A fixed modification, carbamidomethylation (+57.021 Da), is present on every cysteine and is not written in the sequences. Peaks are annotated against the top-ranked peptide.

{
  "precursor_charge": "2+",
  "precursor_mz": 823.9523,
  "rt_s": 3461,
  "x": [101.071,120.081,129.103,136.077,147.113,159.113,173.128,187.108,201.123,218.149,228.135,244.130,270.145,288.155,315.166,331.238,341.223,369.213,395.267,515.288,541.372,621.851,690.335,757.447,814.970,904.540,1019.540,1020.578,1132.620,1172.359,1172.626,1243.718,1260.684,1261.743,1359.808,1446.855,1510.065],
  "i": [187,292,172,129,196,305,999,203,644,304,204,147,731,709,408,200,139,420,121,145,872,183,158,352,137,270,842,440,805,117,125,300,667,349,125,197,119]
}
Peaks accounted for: 101.071 imm. Q; 120.081 imm. F; 129.103 y1-H2O; 147.113 y1; 159.113 SV-CO internal; 173.128 a2; 187.108 SV internal; 201.123 b2; 218.149 y2; 228.135 VQ internal; 270.145 b3-H2O; 288.155 b3; 315.166 SVQ internal; 331.238 y3; 369.213 b4-H2O; 395.267 PLLA internal; 515.288 b5; 541.372 y5; 757.447 y7; 1019.540 y9; 1132.620 y10; 1260.684 y11
Call: SLSVQLDFTDPLLAK
Conf.: secure, 99%
Other possibilities: none
Molecular formula: C75H123N17O24 | Precursor error: -1.6 ppm | Share of listed intensity explained: 77% | Bonds covered: 10 of 14 | From protein: Ectopic P granules protein 5 homolog (EPG5, Q9HCE0) | Location: 1479-1493

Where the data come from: Taxonomy: Homo sapiens. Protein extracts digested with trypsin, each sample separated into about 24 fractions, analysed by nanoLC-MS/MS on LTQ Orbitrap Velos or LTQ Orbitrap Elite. Peptides were fragmented with HCD.